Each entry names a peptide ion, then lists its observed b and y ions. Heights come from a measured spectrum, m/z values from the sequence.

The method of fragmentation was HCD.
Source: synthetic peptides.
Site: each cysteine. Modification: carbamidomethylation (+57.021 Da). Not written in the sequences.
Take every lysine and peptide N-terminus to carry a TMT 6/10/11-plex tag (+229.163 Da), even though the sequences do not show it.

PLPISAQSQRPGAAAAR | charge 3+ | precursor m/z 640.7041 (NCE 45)
```
175.1190 , 799 (y1+)
246.1561 , 60 (y2+)
307.1745 , 30 (y7++)
317.1932 , 50 (y3+)
327.2230 , 70 (b1+)
385.2250 , 20 (y8++)
388.2303 , 70 (y4+)
440.3070 , 999 (b2+)
449.2543 , 20 (y9++)
459.2674 , 60 (y5+)
492.7703 , 30 (y10++)
516.2889 , 130 (y6+)
537.3598 , 60 (b3+)
556.7996 , 20 (y11++)
592.3182 , 40 (y12++)
613.3416 , 859 (y7+)
635.8342 , 40 (y13++)
650.4438 , 220 (b4+)
654.3853 , 20 (b10++)
692.3762 , 70 (y14++)
737.4759 , 180 (b5+)
740.9026 , 260 (y15++)
766.9410 , 30 (b13++)
769.4427 , 10 (y8+)
797.4446 , 40 (y16++)
802.4595 , 40 (b14++)
808.5130 , 100 (b6+)
837.9781 , 20 (b15++)
873.4966 , 30 (b16++)
897.5013 , 10 (y9+)
936.5716 , 50 (b7+)
984.5333 , 10 (y10+)
1023.6036 , 20 (b8+)
1151.6622 , 20 (b9+)
1183.6290 , 10 (y12+)
1270.6610 , 20 (y13+)
1480.7979 , 30 (y15+)
```

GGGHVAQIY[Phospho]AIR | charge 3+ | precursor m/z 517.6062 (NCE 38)
```
175.1190 , 410 (y1+)
269.6504 , 999 (b4++)
288.2030 , 50 (y2+)
319.1846 , 200 (b5++)
354.7032 , 140 (b6++)
359.2401 , 40 (y3+)
401.2346 , 460 (b3+)
418.7325 , 170 (b7++)
538.2935 , 729 (b4+)
596.7893 , 60 (b9++)
602.2698 , 230 (y4+)
708.3990 , 90 (b6+)
715.3539 , 240 (y5+)
843.4124 , 50 (y6+)
914.4495 , 410 (y7+)
```

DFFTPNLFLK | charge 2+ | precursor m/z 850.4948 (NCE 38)
```
345.1971 , 999 (b1+)
376.2757 , 859 (y1+)
480.8076 , 10 (y6++)
489.3598 , 470 (y2+)
492.2656 , 639 (b2+)
636.4282 , 380 (y3+)
639.3340 , 689 (b3+)
740.3817 , 629 (b4+)
749.5123 , 140 (y4+)
837.4344 , 10 (b5+)
863.5552 , 70 (y5+)
951.4774 , 190 (b6+)
960.6080 , 589 (y6+)
1061.6556 , 120 (y7+)
1064.5614 , 120 (b7+)
1208.7241 , 60 (y8+)
1211.6299 , 90 (b8+)
1324.7139 , 40 (b9+)
1355.7925 , 40 (y9+)
```

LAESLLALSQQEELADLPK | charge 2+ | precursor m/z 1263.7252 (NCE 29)
```
343.2543 , 90 (b1+)
376.2757 , 110 (y1+)
414.2914 , 70 (b2+)
473.3285 , 999 (y2+)
543.3340 , 140 (b3+)
586.4125 , 719 (y3+)
630.3660 , 110 (b4+)
701.4395 , 190 (y4+)
743.4501 , 260 (b5+)
772.4766 , 140 (y5+)
856.5341 , 420 (b6+)
885.5607 , 100 (y6+)
927.5712 , 480 (b7+)
1014.6033 , 80 (y7+)
1040.6553 , 480 (b8+)
1127.6874 , 170 (b9+)
1143.6459 , 90 (y8+)
1255.7460 , 180 (b10+)
1271.7045 , 120 (y9+)
1383.8044 , 90 (b11+)
1399.7631 , 100 (y10+)
1486.7950 , 330 (y11+)
1512.8470 , 90 (b12+)
1599.8792 , 160 (y12+)
1641.8896 , 90 (b13+)
1670.9163 , 180 (y13+)
1754.9738 , 80 (b14+)
1784.0002 , 90 (y14+)
1826.0109 , 80 (b15+)
1897.0844 , 20 (y15+)
1941.0378 , 270 (b16+)
1984.1163 , 20 (y16+)
```

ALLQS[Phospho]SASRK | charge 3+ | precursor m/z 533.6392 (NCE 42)
```
266.6920 , 30 (y2++)
301.2073 , 569 (b1+)
310.2081 , 70 (y3++)
345.7266 , 80 (y4++)
376.2757 , 669 (y1+)
389.2426 , 280 (y5++)
414.2914 , 999 (b2+)
527.3754 , 779 (b3+)
655.4340 , 160 (b4+)
```

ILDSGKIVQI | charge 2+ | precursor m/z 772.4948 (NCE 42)
```
132.1019 , 10 (y1+)
260.1605 , 30 (y2+)
343.2543 , 999 (b1+)
359.2289 , 10 (y3+)
415.2891 , 40 (y5++)
456.3383 , 310 (b2+)
536.8420 , 729 (b6++)
571.3653 , 859 (b3+)
593.3840 , 430 (b7++)
642.9182 , 250 (b8++)
658.3973 , 130 (b4+)
706.9475 , 110 (b9++)
715.4188 , 120 (b5+)
886.5923 , 80 (y6+)
973.6243 , 130 (y7+)
1072.6766 , 40 (b6+)
1088.6512 , 100 (y8+)
1201.7354 , 90 (y9+)
```

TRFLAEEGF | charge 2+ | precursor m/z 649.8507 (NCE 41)
```
166.0863 , 999 (y1+)
223.1077 , 475 (y2+)
331.2179 , 85 (b1+)
374.2394 , 158 (b4++)
409.7579 , 158 (b5++)
474.2792 , 621 (b6++)
487.3190 , 134 (b2+)
538.8005 , 341 (b7++)
567.3113 , 195 (b8++)
634.3874 , 85 (b3+)
747.4715 , 122 (b4+)
818.5086 , 183 (b5+)
947.5512 , 390 (b6+)
968.4836 , 49 (y8+)
1076.5938 , 146 (b7+)
1133.6152 , 73 (b8+)
```

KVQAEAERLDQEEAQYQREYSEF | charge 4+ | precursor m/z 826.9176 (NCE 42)
```
166.0863 , 430 (y1+)
294.2177 , 460 (b1++)
343.7519 , 220 (b2++)
382.1609 , 40 (y3+)
407.7812 , 509 (b3++)
443.2997 , 240 (b4++)
457.6100 , 160 (b8+++)
507.8210 , 669 (b5++)
533.6470 , 999 (b10+++)
543.3396 , 430 (b6++)
576.3333 , 80 (b11+++)
587.4281 , 190 (b1+)
607.8609 , 450 (b7++)
619.3475 , 200 (b12+++)
662.3616 , 519 (b13+++)
685.9114 , 110 (b8++)
686.0407 , 210 (b14+++)
686.4965 , 40 (b2+)
728.7269 , 240 (b15+++)
799.9670 , 330 (b10++)
814.5551 , 70 (b3+)
830.3679 , 90 (y6+)
958.4265 , 100 (y7+)
993.0388 , 180 (b13++)
1028.5574 , 160 (b14++)
1045.9744 , 50 (y16++)
1092.5867 , 130 (b15++)
1121.4899 , 150 (y8+)
1146.0142 , 50 (y18++)
1246.0541 , 30 (y20++)
1249.5483 , 90 (y9+)
1320.5854 , 170 (y10+)
1449.6281 , 60 (y11+)
1706.7292 , 50 (y13+)
```

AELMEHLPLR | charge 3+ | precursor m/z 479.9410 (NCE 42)
```
175.1190 , 689 (y1+)
193.1315 , 20 (y3++)
288.2030 , 60 (y2+)
301.2073 , 200 (b1+)
318.2030 , 50 (y5++)
385.2558 , 879 (y3+)
430.2499 , 999 (b2+)
448.2446 , 10 (y7++)
470.7416 , 80 (b6++)
498.3398 , 340 (y4+)
543.3340 , 719 (b3+)
635.3987 , 130 (y5+)
674.3745 , 320 (b4+)
764.4413 , 50 (y6+)
803.4171 , 260 (b5+)
895.4818 , 10 (y7+)
```